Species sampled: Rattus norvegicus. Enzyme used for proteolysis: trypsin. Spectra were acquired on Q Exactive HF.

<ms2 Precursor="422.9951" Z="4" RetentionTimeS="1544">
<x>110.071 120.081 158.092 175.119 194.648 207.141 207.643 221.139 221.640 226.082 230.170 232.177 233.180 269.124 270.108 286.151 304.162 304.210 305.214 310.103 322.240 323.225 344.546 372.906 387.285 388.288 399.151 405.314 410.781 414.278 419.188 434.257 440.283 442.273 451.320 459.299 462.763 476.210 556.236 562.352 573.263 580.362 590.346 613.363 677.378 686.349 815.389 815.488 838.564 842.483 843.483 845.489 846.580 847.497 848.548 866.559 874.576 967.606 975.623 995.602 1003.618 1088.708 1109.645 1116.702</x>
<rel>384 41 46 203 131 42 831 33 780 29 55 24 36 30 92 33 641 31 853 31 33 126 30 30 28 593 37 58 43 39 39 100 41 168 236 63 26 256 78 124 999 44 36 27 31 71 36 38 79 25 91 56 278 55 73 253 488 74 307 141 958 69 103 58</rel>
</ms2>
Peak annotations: {"y(1)": 175.119, "y(2)": 304.162, "y(3)": 419.188, "y(4)": 476.210, "y(5)": 573.263, "y(6)": 686.349, "y(7)": 815.389, "b(1)": 442.273, "b(1)²⁺": 221.640, "b(2)": 874.576, "b(3)": 1003.618, "b(4)": 1116.702, "b(4)³⁺": 372.906, "y(1)-NH3": 158.092, "y(2)-H2O": 286.151, "y(5)-NH3": 556.236, "a(1)": 414.278, "a(2)": 846.580, "a(3)": 975.623, "a(4)": 1088.708, "int. PGD": 270.108, "int. PGDE": 399.151, "int. K[+304.2071]E": 562.352, "Imm-H": 110.071, "tag ion": 305.214}
Interpretation: [+304.2071]-HK[+304.2071]ELPGDER (prob. 0.99)
PTMs: a TMTpro tag on the N-terminus and a TMTpro tag on K2; Mass error: +0.6 ppm; From protein: Microtubule-actin crosslinking factor 1 (Macf1, M9MMM9); Location: 3316-3324; Taxon: Rattus norvegicus; Precursor neutral mass: 1687.951 Da; Order taken from the database: none